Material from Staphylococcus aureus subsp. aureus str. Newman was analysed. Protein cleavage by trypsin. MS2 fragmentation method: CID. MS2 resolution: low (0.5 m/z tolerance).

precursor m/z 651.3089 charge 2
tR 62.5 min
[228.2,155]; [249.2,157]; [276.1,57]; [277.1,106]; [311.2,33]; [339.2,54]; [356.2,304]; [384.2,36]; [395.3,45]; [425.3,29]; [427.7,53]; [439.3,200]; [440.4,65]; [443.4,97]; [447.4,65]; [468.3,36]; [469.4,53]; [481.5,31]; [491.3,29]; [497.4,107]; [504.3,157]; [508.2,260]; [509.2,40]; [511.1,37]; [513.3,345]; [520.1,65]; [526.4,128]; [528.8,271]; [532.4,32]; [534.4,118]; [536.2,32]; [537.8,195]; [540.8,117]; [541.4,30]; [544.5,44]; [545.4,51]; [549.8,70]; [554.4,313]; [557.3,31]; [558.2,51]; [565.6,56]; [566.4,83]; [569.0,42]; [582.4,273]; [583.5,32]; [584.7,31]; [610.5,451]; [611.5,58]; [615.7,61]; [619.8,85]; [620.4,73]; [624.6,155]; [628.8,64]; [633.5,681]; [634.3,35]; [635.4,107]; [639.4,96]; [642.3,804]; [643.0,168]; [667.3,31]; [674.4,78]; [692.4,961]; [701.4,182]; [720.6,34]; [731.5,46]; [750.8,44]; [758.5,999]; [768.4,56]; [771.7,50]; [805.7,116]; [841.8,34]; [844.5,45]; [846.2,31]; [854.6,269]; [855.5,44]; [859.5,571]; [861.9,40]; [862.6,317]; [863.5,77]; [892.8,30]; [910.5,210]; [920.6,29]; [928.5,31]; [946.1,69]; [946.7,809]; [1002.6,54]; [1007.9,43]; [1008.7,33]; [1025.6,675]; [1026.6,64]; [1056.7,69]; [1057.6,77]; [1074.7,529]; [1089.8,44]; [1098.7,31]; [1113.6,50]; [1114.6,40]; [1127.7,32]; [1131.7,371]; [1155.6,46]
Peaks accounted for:
mz,ion
228.2,b2
339.2,b3-17
356.2,b3
425.3,b4-18
439.3,y3
440.4,y3+i
443.4,b4
526.4,b5-18
528.8,y9-18^2
537.8,y9^2
544.5,b5
554.4,y4
566.4,y10^2
642.3,p-18^2
701.4,y5
731.5,b7-17
758.5,y6
859.5,y7
863.5,b8
928.5,y8-18
946.7,y8
1026.6,b9
1057.6,y9-17
1074.7,y9
1113.6,y10-18
1127.7,b10
1131.7,y10
Leading candidate: (cam)-LGQSTGFDYTR 65%; else something else 35%
Neutral mass: 1300.603 Da